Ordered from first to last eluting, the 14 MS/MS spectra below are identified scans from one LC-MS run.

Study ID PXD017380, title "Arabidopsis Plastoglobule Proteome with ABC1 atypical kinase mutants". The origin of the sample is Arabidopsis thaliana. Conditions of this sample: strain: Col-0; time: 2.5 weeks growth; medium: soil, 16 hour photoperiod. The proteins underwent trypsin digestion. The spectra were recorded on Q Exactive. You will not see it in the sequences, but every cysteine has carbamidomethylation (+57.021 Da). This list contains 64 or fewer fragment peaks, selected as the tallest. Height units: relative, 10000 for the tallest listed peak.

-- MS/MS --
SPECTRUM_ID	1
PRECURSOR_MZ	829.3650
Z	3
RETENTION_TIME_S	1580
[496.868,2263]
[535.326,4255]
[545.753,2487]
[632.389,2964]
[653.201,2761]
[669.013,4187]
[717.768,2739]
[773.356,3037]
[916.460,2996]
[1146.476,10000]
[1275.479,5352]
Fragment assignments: y5 (535.326), y6 (632.389), b6 (773.356), b9 (1146.476)
Candidate: RTQEEEEEDEEVM(ox)M(ox)GPPPPPK
Match confidence: probable

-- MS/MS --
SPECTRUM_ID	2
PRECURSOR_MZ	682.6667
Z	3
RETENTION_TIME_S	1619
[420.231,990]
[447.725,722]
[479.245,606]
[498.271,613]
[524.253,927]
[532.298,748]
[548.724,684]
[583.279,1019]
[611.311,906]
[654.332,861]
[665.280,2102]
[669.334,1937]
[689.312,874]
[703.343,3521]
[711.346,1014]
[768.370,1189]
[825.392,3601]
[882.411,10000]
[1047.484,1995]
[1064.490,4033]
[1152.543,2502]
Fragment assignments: y5 (583.279), y6 (654.332), y7 (711.346), y8 (768.370), y9 (825.392), y10 (882.411), y14 (1152.543), b9 (669.334), b7-NH3 (524.253)
Candidate: QAGGVGAAGPGAGGGVGGGGAYSSAR
Match confidence: probable

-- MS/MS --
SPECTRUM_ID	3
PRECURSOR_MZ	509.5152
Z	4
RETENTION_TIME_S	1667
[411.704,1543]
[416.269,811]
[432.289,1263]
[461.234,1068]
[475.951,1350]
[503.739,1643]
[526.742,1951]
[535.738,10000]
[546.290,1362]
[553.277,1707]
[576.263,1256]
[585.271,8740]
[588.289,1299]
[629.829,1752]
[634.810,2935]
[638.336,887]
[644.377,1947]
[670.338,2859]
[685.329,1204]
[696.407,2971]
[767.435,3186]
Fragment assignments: y4 (432.289), y6 (696.407), y7 (767.435), b10²⁺ (535.738), b11²⁺ (585.271), b12²⁺ (634.810), b13²⁺ (670.338), b10-H2O²⁺ (526.742), b11-H2O²⁺ (576.263)
Candidate: TM(ox)HSAGTRPDVVAYTTAIK
Match confidence: probable

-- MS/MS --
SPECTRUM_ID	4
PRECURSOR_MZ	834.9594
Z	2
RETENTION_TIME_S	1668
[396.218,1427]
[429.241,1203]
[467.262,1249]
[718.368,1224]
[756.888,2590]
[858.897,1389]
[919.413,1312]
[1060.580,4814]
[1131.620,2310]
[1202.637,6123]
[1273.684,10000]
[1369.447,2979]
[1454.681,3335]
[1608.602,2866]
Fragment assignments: y10 (1060.580), y11 (1131.620), y12 (1202.637), y13 (1273.684), b4 (396.218), b5 (467.262)
Candidate: NPALAAASTANSIRPSK
Match confidence: probable

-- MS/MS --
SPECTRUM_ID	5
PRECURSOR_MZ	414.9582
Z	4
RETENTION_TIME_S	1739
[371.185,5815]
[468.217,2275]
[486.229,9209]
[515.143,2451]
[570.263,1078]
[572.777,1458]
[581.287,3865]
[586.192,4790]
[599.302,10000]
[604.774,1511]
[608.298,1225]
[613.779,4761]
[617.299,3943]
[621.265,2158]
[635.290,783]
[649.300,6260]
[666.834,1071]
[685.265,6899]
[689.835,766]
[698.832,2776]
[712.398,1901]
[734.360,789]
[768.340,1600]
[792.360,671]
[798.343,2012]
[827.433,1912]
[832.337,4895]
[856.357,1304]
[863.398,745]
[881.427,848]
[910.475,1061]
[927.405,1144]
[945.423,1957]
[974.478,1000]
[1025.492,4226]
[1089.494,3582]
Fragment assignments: y4 (486.229), y6 (712.398), y7 (827.433), y8 (974.478), y9 (1089.494), y10²⁺ (613.779), y11²⁺ (649.300), y12²⁺ (698.832), b8 (945.423), y4-H2O (468.217), y9-CH4SO (1025.492), y10-H2O²⁺ (604.774), y11-CH4SO²⁺ (617.299), y12-CH4SO²⁺ (666.834), y12-H2O²⁺ (689.835), b8-H2O (927.405)
Candidate: LFVAHDM(ox)DLIDHSK
Match confidence: secure

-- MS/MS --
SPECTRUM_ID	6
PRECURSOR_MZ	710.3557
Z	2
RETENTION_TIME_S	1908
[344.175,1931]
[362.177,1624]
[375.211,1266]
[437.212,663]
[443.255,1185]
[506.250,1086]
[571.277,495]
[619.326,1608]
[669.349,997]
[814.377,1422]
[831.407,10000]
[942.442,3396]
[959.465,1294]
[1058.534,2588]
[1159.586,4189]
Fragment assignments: y5 (619.326), y7 (831.407), y8 (959.465), y9 (1058.534), y10 (1159.586), b3 (362.177), y7-NH3 (814.377), y8-NH3 (942.442)
Candidate: M(ox)LTVQPDLMNNK
Match confidence: probable

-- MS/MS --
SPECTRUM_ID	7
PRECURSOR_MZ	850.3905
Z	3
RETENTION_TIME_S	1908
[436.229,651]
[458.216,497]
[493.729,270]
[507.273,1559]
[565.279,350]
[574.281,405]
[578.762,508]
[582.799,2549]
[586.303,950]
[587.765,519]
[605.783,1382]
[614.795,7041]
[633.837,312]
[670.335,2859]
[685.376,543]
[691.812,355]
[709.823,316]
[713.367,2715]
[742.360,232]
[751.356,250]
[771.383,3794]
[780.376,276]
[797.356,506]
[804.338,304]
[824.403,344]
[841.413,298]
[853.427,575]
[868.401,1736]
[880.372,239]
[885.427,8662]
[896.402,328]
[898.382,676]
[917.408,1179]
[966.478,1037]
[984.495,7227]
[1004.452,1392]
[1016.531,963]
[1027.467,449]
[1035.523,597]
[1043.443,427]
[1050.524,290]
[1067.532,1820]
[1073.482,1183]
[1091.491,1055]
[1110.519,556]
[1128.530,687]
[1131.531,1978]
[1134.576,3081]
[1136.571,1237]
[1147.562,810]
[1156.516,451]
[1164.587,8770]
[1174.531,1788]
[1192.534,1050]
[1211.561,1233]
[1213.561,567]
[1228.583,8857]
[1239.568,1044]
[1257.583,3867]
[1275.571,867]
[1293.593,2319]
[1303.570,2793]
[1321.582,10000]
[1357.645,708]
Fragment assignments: y3 (436.229), y4 (507.273), y5 (670.335), y6 (771.383), y7 (885.427), y8 (984.495), y9 (1131.531), y10 (1228.583), y10²⁺ (614.795), y11 (1357.645), b6 (713.367), b9 (1004.452), b10 (1091.491), b11 (1192.534), b12 (1321.582), b13²⁺ (709.823), y7-NH3 (868.401), y8-H2O (966.478), y9-CH4SO (1067.532), y10-CH4SO (1164.587), y10-NH3 (1211.561), y10-CH4SO²⁺ (582.799), y10-H2O²⁺ (605.783), b8-CH4SO (853.427), b9-H2O²⁺ (493.729), b10-H2O (1073.482), b11-H2O (1174.531), b11-H2O²⁺ (587.765), b12-CH4SO (1257.583), b12-H2O (1303.570), a12 (1293.593)
Candidate: IYEAHVGM(ox)SSTEPM(ox)VNTYANFR
Match confidence: secure

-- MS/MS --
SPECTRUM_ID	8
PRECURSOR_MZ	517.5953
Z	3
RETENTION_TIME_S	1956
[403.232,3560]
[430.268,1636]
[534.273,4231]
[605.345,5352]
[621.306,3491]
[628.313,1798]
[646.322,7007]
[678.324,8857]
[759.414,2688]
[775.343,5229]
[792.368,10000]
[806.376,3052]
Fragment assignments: y3 (403.232), y4 (534.273), y5 (621.306), y6 (678.324), y7 (792.368), b6 (646.322), b7 (759.414), y7-NH3 (775.343), b6-H2O (628.313)
Candidate: TDKPFGINGSMDLR
Match confidence: probable

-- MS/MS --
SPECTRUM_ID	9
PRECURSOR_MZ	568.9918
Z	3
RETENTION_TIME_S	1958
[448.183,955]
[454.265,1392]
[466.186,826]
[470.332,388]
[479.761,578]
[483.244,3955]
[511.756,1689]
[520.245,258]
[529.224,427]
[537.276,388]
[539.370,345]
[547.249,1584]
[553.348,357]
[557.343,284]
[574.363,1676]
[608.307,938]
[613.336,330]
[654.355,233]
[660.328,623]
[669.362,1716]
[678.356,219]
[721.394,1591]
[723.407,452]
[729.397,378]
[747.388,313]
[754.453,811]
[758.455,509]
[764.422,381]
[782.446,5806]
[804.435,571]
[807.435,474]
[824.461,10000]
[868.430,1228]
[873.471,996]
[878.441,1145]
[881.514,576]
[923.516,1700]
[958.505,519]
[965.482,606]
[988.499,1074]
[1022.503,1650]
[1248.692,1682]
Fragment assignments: y5 (574.363), y7 (824.461), y8 (923.516), y11 (1248.692), b6 (669.362), b7 (782.446), b8 (881.514), y7-NH3 (807.435), a7 (754.453)
Candidate: SQLKPDLVSYNTVIK
Match confidence: probable

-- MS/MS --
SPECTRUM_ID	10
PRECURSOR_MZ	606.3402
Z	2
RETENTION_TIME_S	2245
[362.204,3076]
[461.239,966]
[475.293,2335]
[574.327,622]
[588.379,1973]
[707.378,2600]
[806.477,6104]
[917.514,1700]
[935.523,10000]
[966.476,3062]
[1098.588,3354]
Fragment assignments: y3 (362.204), y4 (475.293), y5 (588.379), y7 (806.477), y8 (935.523), y9 (1098.588), y8-H2O (917.514), EAFL internal (461.239)
Candidate: LYEAFLLSQK
Match confidence: secure

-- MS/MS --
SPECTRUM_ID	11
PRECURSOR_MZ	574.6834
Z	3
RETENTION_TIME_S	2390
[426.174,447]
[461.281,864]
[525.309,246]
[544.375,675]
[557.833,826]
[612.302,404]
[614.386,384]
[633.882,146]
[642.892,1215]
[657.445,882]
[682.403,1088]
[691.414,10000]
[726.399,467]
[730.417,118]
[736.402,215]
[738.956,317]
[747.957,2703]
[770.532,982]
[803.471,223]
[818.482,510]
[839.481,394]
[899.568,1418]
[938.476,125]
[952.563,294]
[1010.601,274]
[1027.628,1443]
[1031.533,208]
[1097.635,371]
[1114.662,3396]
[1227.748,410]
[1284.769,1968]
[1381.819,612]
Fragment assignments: y5 (657.445), y6 (770.532), y7 (899.568), y8 (1027.628), y9 (1114.662), y9²⁺ (557.833), y10 (1227.748), y10²⁺ (614.386), y11 (1284.769), y11²⁺ (642.892), y12 (1381.819), y12²⁺ (691.414), y12³⁺ (461.281), y13²⁺ (747.957), y8-NH3 (1010.601), y9-NH3 (1097.635), y11-H2O²⁺ (633.882), y12-H2O²⁺ (682.403), y13-H2O²⁺ (738.956), y14-NH3²⁺ (803.471), PGLSQE internal (612.302)
Candidate: VQLPGLSQELLQKLR
Match confidence: secure

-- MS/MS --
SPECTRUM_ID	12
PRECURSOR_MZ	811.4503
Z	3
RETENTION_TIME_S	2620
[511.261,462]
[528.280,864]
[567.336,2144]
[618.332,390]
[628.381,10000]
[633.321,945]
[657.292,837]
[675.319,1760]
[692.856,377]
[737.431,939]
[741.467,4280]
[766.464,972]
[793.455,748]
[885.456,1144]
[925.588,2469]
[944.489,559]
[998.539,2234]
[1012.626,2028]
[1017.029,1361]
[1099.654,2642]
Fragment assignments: y6 (628.381), y7 (741.467), y9 (925.588), y10 (1012.626), y11 (1099.654), b6 (528.280), b7 (675.319), b9 (885.456), b10 (998.539)
Candidate: VNSAGVM(ox)PIIFSTSSLALPATLAR
Match confidence: probable

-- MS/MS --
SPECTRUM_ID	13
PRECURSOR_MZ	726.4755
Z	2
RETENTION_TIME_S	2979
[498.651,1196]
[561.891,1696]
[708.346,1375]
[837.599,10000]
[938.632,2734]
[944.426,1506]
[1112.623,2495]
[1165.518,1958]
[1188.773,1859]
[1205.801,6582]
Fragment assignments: y7 (837.599), y8 (938.632), y11 (1205.801), y11-NH3 (1188.773)
Candidate: FVGPITPLILLLR
Match confidence: probable

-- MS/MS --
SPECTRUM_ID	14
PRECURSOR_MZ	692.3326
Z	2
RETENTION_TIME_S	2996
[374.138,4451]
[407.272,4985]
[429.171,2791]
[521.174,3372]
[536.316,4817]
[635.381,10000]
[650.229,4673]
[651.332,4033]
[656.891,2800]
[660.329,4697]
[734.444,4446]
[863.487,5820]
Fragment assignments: y3 (407.272), y4 (536.316), y5 (635.381), y6 (734.444), y7 (863.487), b3 (374.138), b4 (521.174), b5 (650.229)
Candidate: (pyro)-QDFM(ox)EVVEFLK
Match confidence: secure